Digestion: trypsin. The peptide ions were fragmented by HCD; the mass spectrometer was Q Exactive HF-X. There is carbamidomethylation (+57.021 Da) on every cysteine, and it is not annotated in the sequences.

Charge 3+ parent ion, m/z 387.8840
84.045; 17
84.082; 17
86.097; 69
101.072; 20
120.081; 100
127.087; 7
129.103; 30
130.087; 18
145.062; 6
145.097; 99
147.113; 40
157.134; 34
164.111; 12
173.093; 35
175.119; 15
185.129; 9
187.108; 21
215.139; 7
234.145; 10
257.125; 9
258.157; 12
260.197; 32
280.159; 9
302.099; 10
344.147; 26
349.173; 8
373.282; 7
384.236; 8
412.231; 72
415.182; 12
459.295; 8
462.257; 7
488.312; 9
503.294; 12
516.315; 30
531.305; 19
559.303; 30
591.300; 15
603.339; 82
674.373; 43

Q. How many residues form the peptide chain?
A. The peptide is 11 residues long.

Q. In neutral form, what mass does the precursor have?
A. With 1.00728 as the proton mass, (m/z − 1.00728) × 3 = 1160.630 Da.

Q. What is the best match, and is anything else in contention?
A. RTPGFSGAQLK (confidence 99%)

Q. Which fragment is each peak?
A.
120.081 imm. F
412.231 b4
86.097 imm. L/I
147.113 y1
260.197 y2
559.303 b5
516.315 y5
129.103 y1-H2O
101.072 imm. Q
531.305 a5
130.087 y1-NH3
84.045 imm. Q-NH3
84.082 imm. K-NH3
258.157 b2
257.125 int. GAQ
384.236 a4
459.295 y4
145.062 int. SG

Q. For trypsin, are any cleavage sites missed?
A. Missed sites: 1, after R1.